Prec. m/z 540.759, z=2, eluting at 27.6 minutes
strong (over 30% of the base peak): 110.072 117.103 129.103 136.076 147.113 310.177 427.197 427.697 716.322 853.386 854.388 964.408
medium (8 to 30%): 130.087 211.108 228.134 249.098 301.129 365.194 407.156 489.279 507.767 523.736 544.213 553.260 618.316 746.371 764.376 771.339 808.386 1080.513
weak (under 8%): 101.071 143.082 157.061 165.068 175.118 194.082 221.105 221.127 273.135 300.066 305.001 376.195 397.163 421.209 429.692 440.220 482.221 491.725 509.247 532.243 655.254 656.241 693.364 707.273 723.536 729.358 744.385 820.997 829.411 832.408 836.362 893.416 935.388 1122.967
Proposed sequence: VQHYNEYK, 99%
Mods: none | Elemental formula: C49H69N13O15 | Calculated monoisotopic mass: 1079.5036 Da | Bonds covered: 5 of 7 | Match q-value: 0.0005 | Order taken from the database: V1-Q2, N5-E6
Peak annotations:
* 101.071 = imm. Q
* 110.072 = imm. H
* 129.103 = y1-H2O
* 130.087 = y1-NH3
* 136.076 = imm. Y
* 147.113 = y1
* 211.108 = b2-NH3
* 228.134 = b2
* 273.135 = int. HY-CO
* 301.129 = int. HY
* 310.177 = y2
* 365.194 = b3
* 407.156 = int. YNE
* 421.209 = y3-H2O
* 427.197 = y6(2+)
* 482.221 = y7-H2O(2+)
* 532.243 = precursor-NH3(2+)
* 544.213 = int. HYNE
* 553.260 = y4
* 716.322 = y5
* 771.339 = b6
* 836.362 = y6-NH3
* 853.386 = y6
* 964.408 = y7-NH3
* 1080.513 = precursor

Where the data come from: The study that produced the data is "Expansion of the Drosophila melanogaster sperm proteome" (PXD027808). The sample under study is from Drosophila melanogaster. Experimental condition: strain: w1118; material: sperm from seminal vesicles; time: 7 days old; medium: cornmeal medium. The sample was digested using trypsin. For these measurements the instrument was Q Exactive.